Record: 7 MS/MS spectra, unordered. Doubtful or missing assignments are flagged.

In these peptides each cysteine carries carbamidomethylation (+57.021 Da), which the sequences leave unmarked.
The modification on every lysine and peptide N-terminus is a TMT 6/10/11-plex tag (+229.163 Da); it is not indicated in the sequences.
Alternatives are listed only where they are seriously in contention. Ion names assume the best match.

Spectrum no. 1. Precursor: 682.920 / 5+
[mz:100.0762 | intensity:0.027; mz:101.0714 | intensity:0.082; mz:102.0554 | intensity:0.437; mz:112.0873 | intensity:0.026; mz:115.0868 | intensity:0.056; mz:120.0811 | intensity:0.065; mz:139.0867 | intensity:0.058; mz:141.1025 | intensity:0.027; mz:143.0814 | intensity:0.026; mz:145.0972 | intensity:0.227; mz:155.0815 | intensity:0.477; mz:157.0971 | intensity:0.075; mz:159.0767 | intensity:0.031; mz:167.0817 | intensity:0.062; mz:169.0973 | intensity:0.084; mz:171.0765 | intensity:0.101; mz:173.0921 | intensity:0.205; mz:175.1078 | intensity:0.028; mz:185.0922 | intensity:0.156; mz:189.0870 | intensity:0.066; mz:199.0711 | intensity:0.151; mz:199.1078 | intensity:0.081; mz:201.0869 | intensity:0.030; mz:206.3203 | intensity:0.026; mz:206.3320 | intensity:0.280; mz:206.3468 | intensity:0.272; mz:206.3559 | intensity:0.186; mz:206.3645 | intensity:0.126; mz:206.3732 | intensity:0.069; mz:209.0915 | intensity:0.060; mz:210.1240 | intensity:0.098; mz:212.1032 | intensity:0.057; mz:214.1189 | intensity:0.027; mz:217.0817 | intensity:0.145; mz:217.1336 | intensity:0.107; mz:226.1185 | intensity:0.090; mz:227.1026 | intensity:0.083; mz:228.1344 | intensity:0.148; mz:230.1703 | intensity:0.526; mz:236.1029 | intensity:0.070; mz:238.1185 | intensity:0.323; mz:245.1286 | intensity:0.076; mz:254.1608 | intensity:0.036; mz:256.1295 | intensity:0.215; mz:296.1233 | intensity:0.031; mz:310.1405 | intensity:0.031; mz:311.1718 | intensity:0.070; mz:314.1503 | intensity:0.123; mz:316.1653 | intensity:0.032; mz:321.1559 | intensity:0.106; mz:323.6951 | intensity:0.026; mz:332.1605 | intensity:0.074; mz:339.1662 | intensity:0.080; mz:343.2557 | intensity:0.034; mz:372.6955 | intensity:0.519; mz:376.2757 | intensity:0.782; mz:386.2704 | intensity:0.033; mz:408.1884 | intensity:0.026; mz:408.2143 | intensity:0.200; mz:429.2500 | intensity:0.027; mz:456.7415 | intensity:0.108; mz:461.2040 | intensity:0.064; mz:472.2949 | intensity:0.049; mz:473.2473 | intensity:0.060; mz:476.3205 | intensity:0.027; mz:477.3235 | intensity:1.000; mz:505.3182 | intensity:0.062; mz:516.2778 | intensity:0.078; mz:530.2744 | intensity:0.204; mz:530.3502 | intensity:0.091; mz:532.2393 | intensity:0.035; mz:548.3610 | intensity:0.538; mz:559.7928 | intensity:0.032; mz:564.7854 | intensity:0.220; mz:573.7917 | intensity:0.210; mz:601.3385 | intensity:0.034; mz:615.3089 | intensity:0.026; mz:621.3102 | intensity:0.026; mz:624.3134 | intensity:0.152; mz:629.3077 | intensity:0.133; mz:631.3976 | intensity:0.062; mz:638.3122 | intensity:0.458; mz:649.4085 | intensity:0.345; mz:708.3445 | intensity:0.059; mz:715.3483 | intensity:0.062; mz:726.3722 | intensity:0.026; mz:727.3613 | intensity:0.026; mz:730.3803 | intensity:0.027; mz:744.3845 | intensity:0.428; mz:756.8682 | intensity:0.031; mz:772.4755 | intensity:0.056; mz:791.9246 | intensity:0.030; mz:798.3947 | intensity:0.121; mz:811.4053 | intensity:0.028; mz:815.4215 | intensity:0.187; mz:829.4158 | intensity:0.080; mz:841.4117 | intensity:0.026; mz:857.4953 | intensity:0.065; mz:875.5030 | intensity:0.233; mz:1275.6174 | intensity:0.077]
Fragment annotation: none made
Matches: unidentified
Measured neutral mass: 3409.564 Da

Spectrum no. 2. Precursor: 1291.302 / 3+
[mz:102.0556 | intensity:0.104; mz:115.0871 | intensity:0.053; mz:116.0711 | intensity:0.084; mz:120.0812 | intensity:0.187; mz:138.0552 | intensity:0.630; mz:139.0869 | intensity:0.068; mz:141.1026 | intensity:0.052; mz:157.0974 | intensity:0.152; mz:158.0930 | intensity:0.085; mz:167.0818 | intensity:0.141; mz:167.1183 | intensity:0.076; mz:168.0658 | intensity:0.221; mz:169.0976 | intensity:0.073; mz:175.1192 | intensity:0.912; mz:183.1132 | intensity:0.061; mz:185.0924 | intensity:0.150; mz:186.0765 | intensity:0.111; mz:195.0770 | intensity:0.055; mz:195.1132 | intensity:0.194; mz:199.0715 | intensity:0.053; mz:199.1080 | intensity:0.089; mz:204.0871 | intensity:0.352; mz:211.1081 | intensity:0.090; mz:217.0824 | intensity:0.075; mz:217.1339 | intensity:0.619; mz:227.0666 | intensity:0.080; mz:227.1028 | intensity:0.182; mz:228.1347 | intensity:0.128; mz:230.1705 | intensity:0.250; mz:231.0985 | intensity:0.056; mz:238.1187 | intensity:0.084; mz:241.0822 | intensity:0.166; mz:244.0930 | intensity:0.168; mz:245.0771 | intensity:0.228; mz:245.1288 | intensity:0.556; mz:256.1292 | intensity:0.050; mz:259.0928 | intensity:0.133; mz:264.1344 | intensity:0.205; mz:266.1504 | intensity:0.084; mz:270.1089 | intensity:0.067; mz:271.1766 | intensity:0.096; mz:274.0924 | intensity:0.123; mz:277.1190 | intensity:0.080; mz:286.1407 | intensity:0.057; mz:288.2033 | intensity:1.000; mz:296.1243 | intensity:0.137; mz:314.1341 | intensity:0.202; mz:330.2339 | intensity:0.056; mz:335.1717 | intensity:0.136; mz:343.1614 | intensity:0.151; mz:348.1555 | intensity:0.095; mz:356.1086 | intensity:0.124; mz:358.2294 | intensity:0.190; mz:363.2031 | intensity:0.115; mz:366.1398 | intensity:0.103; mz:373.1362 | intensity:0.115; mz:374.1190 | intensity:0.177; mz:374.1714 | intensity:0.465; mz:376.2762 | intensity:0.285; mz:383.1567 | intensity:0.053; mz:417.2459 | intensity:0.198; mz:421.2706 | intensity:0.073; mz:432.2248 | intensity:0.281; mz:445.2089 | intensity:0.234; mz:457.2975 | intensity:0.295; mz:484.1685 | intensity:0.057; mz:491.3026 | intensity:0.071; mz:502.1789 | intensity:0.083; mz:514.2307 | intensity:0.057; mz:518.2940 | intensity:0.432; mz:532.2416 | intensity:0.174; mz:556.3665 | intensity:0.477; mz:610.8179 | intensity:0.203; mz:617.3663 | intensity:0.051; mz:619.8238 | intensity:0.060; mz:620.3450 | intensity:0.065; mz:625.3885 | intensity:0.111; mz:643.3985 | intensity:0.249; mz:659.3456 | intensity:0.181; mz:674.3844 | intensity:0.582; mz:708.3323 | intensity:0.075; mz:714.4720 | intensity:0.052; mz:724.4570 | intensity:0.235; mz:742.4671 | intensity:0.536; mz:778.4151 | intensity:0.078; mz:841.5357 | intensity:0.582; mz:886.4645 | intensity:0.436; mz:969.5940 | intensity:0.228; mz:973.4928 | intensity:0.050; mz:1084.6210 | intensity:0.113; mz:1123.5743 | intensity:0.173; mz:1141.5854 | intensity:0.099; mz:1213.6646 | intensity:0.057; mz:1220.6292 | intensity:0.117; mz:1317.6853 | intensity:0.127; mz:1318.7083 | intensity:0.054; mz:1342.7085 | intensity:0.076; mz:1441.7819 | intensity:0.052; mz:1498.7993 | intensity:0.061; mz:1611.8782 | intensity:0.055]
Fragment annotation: none made
Matches: none found
Measured neutral mass: 3870.884 Da

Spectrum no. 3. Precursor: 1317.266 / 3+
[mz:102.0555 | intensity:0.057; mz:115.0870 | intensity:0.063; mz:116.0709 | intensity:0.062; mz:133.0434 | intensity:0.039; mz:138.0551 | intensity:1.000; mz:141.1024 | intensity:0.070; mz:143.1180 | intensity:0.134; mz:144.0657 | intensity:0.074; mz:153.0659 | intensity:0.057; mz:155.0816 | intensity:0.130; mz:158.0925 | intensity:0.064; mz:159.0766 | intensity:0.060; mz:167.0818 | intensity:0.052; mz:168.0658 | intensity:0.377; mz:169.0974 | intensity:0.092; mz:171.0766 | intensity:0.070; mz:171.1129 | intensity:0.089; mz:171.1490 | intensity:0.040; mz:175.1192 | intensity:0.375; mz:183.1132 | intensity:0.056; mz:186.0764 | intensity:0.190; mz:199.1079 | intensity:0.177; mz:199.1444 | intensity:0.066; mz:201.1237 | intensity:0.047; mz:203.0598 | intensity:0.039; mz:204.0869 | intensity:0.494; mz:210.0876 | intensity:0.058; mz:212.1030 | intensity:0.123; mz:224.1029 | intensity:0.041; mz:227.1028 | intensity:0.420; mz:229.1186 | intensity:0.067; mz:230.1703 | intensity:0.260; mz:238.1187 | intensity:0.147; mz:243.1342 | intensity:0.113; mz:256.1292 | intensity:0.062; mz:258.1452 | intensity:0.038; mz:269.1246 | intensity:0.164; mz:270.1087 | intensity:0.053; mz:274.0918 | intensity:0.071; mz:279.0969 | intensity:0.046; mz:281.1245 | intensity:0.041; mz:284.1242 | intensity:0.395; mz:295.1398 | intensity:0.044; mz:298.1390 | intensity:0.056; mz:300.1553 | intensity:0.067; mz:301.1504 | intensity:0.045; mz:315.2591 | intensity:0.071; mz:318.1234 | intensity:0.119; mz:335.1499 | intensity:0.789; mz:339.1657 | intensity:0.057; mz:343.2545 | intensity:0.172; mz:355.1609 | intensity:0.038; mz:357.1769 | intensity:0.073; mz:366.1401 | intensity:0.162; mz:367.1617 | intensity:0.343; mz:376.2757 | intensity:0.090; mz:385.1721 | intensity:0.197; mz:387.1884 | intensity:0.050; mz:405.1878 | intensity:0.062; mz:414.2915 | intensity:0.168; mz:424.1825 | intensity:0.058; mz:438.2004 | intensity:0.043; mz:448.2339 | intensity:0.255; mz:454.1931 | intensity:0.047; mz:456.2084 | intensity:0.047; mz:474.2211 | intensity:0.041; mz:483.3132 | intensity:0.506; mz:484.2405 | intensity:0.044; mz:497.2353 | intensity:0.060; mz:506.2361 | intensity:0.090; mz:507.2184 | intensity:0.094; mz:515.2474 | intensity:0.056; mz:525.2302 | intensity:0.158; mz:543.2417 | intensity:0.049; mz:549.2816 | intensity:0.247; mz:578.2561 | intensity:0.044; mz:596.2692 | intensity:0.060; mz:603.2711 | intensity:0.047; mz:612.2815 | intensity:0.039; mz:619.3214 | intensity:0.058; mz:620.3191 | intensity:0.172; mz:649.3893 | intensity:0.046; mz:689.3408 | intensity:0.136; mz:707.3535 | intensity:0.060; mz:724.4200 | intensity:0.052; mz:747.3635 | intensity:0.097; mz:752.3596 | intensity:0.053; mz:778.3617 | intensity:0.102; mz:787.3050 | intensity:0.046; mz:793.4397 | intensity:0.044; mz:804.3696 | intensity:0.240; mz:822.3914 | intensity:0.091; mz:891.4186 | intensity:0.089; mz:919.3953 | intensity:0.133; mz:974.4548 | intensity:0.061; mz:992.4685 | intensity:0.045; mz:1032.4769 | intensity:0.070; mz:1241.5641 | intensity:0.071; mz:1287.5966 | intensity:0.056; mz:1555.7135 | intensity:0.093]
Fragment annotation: none made
Matches: unknown
Measured neutral mass: 3948.776 Da

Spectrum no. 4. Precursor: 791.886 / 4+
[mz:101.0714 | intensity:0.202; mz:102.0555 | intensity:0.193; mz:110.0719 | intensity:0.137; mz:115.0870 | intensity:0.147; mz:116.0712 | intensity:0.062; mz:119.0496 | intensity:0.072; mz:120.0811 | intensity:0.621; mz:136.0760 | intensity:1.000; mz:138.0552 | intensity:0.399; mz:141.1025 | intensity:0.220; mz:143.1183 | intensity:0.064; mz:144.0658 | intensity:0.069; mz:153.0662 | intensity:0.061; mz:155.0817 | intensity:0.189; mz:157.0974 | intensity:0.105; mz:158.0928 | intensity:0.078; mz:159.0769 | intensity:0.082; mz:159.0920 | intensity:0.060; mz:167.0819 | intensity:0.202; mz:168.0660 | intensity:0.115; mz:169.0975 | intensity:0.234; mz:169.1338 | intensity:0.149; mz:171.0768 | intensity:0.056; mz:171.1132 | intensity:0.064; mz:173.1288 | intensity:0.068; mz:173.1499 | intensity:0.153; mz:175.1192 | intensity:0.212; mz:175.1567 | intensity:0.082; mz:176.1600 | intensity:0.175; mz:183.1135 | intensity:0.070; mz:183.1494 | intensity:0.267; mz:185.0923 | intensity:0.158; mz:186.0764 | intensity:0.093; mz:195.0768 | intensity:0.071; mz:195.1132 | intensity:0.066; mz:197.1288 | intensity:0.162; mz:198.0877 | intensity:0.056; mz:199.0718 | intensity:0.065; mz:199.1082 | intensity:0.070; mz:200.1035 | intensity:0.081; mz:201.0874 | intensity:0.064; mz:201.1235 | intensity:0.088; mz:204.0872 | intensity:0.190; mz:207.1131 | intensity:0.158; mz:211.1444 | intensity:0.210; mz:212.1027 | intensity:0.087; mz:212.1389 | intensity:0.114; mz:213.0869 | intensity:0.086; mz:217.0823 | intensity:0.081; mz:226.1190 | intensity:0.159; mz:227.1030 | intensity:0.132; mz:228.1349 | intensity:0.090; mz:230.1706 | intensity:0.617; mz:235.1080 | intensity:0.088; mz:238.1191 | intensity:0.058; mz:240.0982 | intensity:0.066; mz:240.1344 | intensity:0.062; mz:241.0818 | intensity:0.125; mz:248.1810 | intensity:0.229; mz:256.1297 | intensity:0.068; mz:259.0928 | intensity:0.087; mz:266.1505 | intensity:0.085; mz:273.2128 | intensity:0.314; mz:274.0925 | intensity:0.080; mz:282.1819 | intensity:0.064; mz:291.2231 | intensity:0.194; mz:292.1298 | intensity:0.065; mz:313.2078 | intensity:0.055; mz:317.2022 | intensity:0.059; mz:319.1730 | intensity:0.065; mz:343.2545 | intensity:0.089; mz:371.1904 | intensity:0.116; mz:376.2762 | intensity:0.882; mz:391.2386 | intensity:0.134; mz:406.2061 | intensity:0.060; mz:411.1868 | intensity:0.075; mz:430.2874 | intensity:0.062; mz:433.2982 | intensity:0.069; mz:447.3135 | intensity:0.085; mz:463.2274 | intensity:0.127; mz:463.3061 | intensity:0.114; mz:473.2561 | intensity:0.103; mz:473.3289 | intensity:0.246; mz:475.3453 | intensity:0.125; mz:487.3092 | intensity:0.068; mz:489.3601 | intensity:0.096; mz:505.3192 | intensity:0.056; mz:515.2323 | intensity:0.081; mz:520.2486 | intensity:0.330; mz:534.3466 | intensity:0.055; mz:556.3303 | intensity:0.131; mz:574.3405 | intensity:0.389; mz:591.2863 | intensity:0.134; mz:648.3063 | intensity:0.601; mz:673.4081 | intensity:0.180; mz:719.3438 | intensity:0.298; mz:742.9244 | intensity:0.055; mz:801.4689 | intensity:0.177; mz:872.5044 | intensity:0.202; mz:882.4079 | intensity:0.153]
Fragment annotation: none made
Matches: unidentified
Measured neutral mass: 3163.515 Da

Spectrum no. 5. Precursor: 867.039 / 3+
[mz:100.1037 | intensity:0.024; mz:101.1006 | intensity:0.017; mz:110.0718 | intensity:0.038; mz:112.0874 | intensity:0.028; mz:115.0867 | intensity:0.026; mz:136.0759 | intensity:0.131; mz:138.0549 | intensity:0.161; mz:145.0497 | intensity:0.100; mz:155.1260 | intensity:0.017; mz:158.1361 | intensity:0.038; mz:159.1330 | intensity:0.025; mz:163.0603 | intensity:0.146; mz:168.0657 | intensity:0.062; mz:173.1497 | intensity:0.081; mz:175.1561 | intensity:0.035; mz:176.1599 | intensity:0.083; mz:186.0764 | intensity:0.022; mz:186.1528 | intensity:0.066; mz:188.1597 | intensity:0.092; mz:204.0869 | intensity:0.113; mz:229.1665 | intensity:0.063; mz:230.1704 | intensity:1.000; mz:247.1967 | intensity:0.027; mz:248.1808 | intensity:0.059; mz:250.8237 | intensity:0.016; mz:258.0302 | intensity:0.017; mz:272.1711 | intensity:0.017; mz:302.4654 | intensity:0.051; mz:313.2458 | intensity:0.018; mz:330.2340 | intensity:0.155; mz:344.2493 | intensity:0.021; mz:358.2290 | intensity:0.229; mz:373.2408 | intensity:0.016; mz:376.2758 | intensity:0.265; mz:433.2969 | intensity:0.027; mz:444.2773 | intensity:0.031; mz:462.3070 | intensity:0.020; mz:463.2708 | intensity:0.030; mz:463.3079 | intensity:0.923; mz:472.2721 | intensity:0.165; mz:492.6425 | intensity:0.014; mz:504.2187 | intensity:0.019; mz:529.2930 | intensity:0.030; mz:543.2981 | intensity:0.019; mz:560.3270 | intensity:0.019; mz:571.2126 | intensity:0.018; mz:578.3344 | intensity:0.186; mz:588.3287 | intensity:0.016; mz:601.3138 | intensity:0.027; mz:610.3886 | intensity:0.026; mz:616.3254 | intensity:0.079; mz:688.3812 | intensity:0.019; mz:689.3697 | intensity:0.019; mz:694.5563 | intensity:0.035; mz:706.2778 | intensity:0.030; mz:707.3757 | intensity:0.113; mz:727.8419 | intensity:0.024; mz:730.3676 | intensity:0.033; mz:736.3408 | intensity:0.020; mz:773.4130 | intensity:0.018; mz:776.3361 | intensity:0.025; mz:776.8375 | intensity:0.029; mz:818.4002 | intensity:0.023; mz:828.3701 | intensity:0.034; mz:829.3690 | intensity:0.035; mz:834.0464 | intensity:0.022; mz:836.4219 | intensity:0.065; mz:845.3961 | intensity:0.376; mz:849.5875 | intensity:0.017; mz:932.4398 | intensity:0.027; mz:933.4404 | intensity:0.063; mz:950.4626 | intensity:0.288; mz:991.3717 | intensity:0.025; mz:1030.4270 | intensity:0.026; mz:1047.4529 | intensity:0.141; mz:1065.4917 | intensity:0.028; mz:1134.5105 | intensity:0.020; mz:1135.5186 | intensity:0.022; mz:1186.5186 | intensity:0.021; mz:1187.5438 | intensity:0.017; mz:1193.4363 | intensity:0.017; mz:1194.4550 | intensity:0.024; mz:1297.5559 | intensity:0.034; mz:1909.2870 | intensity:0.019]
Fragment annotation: none made
Matches: not identified
Measured neutral mass: 2598.095 Da

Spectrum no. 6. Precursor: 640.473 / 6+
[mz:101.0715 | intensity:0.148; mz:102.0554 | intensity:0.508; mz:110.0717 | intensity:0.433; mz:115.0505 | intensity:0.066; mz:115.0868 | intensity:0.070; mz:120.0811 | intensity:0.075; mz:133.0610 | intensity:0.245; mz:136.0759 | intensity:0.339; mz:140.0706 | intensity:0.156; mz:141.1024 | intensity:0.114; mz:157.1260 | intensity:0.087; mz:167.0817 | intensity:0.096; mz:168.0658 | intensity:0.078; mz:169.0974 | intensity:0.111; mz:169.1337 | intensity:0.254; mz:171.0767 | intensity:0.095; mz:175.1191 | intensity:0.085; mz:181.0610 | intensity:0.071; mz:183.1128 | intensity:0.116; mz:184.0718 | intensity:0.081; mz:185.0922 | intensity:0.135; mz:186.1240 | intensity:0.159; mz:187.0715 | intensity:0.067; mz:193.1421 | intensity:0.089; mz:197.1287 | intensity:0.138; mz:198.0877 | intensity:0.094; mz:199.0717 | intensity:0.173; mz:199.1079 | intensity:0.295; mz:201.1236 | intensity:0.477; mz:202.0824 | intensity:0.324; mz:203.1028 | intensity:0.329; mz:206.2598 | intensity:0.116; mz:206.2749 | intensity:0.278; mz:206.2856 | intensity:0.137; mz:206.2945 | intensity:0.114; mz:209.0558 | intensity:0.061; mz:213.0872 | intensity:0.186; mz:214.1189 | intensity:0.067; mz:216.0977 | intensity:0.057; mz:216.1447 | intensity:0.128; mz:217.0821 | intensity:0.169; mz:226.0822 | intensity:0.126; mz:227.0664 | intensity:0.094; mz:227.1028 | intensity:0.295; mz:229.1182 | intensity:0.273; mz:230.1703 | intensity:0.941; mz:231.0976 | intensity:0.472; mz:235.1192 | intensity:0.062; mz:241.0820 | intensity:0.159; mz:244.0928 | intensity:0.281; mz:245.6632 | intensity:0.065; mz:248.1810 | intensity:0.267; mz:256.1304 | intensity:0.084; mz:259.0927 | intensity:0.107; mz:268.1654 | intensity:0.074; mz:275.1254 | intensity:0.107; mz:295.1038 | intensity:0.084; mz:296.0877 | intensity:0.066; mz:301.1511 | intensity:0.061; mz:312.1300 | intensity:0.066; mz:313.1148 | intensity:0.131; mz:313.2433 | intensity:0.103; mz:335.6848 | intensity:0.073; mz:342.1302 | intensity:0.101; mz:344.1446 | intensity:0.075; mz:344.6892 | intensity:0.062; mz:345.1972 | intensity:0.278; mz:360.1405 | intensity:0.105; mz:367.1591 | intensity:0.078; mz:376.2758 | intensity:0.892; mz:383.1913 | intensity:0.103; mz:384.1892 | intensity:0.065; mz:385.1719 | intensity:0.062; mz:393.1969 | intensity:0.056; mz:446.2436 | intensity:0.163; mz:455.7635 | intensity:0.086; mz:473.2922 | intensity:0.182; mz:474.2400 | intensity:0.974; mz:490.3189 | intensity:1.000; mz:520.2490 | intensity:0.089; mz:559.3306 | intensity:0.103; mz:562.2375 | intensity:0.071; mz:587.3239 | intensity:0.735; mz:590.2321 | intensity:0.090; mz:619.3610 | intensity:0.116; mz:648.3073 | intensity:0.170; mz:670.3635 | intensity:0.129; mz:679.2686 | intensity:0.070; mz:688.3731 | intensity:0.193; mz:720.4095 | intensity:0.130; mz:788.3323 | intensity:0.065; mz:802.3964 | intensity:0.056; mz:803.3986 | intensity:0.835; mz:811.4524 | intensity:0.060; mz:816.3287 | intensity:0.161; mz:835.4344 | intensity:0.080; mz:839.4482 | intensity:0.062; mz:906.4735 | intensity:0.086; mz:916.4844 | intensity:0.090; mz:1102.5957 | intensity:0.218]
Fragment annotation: none made
Matches: unassigned
Measured neutral mass: 3836.794 Da

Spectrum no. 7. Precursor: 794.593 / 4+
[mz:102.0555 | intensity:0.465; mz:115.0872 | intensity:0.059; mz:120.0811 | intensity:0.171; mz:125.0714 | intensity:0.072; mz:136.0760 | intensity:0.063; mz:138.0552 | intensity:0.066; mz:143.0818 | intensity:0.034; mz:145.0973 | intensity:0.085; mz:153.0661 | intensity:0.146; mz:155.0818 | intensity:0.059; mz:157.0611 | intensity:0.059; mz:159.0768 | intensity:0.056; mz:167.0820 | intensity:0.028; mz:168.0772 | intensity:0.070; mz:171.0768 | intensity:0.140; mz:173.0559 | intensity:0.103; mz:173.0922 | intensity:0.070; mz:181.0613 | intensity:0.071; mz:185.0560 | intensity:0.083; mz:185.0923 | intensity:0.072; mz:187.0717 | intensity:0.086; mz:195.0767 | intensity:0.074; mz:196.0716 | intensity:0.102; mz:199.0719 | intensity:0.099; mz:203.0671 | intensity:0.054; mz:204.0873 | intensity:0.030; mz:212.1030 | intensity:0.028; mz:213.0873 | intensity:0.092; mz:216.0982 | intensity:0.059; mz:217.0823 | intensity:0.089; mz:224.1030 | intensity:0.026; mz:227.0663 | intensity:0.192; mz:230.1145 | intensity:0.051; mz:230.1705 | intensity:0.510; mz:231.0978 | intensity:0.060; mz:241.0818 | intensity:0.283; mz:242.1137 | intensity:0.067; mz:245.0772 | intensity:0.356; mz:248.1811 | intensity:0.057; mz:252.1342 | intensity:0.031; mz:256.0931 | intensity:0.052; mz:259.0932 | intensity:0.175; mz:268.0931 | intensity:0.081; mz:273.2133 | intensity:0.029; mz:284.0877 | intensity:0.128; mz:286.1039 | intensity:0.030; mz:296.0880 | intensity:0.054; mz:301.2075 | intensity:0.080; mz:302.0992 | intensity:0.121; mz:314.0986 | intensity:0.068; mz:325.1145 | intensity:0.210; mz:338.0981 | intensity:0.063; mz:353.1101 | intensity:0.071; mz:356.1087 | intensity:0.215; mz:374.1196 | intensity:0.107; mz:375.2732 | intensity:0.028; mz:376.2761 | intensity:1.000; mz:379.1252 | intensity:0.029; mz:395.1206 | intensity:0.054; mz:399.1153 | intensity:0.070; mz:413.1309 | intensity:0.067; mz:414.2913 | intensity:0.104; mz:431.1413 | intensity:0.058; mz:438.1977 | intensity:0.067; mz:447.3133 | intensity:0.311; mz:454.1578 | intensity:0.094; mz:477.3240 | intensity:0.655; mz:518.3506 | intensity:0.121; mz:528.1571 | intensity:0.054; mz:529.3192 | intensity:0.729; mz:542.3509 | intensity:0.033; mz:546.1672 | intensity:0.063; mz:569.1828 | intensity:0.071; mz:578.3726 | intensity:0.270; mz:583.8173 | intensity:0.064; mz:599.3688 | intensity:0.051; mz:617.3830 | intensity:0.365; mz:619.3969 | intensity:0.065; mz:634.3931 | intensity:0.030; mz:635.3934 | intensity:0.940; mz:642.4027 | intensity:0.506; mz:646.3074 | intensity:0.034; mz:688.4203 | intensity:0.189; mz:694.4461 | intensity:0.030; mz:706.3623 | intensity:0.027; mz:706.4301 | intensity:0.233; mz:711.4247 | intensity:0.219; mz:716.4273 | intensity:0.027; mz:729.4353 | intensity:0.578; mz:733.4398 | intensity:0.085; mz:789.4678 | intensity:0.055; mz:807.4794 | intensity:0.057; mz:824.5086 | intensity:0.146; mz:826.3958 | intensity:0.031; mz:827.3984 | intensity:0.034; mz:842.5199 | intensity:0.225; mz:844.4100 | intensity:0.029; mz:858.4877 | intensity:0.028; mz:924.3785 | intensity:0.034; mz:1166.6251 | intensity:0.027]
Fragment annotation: none made
Matches: no reliable match
Measured neutral mass: 3174.343 Da

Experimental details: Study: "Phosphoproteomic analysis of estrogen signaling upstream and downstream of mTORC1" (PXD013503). Sample species: Homo sapiens. Instrument = Q Exactive.